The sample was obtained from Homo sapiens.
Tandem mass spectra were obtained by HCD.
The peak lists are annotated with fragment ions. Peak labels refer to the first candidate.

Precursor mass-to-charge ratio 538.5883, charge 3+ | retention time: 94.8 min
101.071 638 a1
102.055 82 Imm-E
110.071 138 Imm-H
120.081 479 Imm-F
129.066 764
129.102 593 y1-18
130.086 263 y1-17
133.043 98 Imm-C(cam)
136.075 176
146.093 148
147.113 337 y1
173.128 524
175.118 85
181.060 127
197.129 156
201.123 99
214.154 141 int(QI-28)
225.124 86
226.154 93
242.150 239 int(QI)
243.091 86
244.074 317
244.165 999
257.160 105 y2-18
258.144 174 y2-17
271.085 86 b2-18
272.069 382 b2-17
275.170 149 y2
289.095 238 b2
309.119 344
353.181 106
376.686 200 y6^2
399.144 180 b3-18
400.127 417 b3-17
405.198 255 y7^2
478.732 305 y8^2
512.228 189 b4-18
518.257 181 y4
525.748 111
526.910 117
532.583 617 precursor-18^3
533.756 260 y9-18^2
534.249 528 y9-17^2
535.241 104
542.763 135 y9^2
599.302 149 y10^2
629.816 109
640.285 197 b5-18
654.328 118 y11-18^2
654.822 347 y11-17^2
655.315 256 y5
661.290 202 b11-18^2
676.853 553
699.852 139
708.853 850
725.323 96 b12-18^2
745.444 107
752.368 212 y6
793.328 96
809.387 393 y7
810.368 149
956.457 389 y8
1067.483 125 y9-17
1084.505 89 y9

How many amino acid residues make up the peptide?
It contains 13 residues.

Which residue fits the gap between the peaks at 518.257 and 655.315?
Delta = 137.058; match: histidine (H) (residue mass 137.059).

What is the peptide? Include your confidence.
QC[Carbamidomethyl]QIQFGPHNEQK
Match probability: 99%

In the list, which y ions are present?
y1, y2, y4, y5, y6, y7, y8, y9 and y10.

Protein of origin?
Talin-1 (TLN1, Q9Y490), residues 242 to 254.

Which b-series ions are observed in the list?
b2.

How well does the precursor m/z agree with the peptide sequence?
With a calculated m/z of 538.5878, the error comes to +0.9 ppm.